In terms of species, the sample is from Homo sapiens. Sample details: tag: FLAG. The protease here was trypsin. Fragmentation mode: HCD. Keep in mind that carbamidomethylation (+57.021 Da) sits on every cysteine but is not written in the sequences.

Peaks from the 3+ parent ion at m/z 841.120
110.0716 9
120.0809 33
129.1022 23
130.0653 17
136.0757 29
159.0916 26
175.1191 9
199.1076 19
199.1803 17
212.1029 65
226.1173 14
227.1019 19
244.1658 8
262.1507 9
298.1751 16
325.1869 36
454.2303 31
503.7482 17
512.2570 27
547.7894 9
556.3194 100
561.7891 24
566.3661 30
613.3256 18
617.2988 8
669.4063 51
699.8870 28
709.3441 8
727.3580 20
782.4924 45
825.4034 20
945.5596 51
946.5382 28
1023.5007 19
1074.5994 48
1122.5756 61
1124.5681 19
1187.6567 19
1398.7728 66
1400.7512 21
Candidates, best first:
#1 TPVGDKEPQAVPNIEYLLPNIGR at M+1	90%
Modifications: none
Chemical formula: C113H182N30O35
Theoretical neutral mass: 2519.3384 Da
Share of listed intensity explained: 74%
From protein: Rho GTPase-activating protein 23 (ARHGAP23, Q9P227)
Position in protein: 1107-1129
Observed mass: 2520.338 Da (M+1 peak)
Fragment ions:
110.0716 9 n/a
120.0809 33 n/a
129.1022 23 n/a
130.0653 17 n/a
136.0757 29 Imm-Y
159.0916 26 n/a
175.1191 9 y1
199.1076 19 b2
199.1803 17 n/a
212.1029 65 int. PN
226.1173 14 int. PQ
227.1019 19 int. EP
244.1658 8 n/a
262.1507 9 n/a
298.1751 16 b3
325.1869 36 int. PNI
454.2303 31 int. PNIE
503.7482 17 b10-NH3 2+
512.2570 27 b10 2+
547.7894 9 n/a
556.3194 100 y5
561.7891 24 b11 2+
566.3661 30 n/a
613.3256 18 n/a
617.2988 8 n/a
669.4063 51 y6
699.8870 28 y12 2+
709.3441 8 b7-H2O
727.3580 20 b7
782.4924 45 y7
825.4034 20 n/a
945.5596 51 y8
946.5382 28 n/a
1023.5007 19 b10
1074.5994 48 y9
1122.5756 61 b11
1124.5681 19 n/a
1187.6567 19 y10
1398.7728 66 y12
1400.7512 21 n/a